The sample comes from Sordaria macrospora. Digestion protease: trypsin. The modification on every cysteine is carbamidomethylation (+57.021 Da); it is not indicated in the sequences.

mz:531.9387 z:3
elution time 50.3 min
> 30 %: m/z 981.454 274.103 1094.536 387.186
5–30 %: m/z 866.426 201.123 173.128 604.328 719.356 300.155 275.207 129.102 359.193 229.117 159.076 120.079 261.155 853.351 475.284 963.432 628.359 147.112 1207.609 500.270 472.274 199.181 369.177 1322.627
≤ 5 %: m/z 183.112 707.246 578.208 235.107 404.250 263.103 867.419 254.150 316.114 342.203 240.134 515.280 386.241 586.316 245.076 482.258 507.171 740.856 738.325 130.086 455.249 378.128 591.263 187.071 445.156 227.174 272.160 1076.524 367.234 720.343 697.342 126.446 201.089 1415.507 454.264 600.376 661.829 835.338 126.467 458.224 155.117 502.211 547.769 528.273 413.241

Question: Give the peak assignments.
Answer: 147.112 = y1 +K, 275.207 = y2 +K, 404.250 = y3 +E, 475.284 = y4 +A, 604.328 = y5 +E, 719.356 = y6 +D, 866.426 = y7 +F, 981.454 = y8 +D, 1094.536 = y9 +I, 547.769 = y9^2+, 1207.609 = y10 +L, 1322.627 = y11 +D, 661.829 = y11^2+, 697.342 = y12^2+ +A, 740.856 = y13^2+ +S, 201.123 = b2 +IS, 272.160 = b3 +A, 387.186 = b4 +D, 500.270 = b5 +L, 129.102 = y1-H2O, 130.086 = y1-NH3, 386.241 = y3-H2O, 586.316 = y5-H2O, 963.432 = y8-H2O, 1076.524 = y9-H2O, 183.112 = b2-H2O, 254.150 = b3-H2O, 369.177 = b4-H2O, 482.258 = b5-H2O, 173.128 = a2, 359.193 = a4, 472.274 = a5, 159.076 = int. SA, 187.071 = int. AD, 199.181 = int. LI-CO, 227.174 = int. LI, 229.117 = int. DL, 235.107 = int. DF-CO, 245.076 = int. DE, 263.103 = int. DF, 274.103 = int. SAD, 300.155 = int. ADL, 316.114 = int. DEA, 342.203 = int. DLI, 378.128 = int. DFD, 413.241 = int. ADLI, 445.156 = int. DEAE, 458.224 = int. EAEK, 507.171 = int. DFDE, 120.079 = immonium F

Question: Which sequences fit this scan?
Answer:
1. ISADLIDFDEAEKK, 99%

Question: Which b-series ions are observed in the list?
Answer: b2, b3, b4 and b5.